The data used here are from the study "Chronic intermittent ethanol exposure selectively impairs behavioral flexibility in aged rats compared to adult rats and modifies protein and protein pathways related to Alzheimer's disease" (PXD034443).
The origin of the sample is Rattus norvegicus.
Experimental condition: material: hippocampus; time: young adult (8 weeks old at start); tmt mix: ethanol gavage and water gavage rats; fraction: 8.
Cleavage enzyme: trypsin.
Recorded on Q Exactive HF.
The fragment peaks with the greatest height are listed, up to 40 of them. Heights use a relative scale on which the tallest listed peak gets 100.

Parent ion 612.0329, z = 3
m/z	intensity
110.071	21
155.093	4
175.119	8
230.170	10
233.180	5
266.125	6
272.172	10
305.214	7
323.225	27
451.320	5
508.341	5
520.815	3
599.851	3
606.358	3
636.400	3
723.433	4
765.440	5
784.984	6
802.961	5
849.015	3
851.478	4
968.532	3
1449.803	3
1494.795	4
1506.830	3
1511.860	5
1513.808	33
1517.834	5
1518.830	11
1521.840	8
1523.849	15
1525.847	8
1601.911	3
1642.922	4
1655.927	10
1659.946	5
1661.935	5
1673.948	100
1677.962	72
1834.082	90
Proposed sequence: (tmtpro)-K(tmtpro)ESSASQGK(tmtpro)
Conf.: very likely, 90%
Lower-ranked matches: n/a
Mods: a TMTpro tag on the N-terminus, a TMTpro tag on K1 and a TMTpro tag on K9
Formula: C60[13C]21H139N15[15N]6O25
Theoretical neutral mass: 1833.0778 Da
Error: -0.5 ppm
Explained intensity: 24%
Protein: G protein-regulated inducer of neurite outgrowth 1 (Gprin1, A0A8I6AJM0)
Position in protein: 469-477
Protein's organism: Rattus norvegicus
Measured neutral mass: 1833.077 Da
Specificity: one end was not made by the enzyme
Residues whose order the peaks leave open: K1-E2
Fragment annotation: 305.214: intact tag, 451.320: y1, 508.341: y2, 520.815: b4^2, 599.851: b6^2, 606.358: precursor-NH3^3, 636.400: y3, 723.433: y4, 968.532: y7, 1834.082: precursor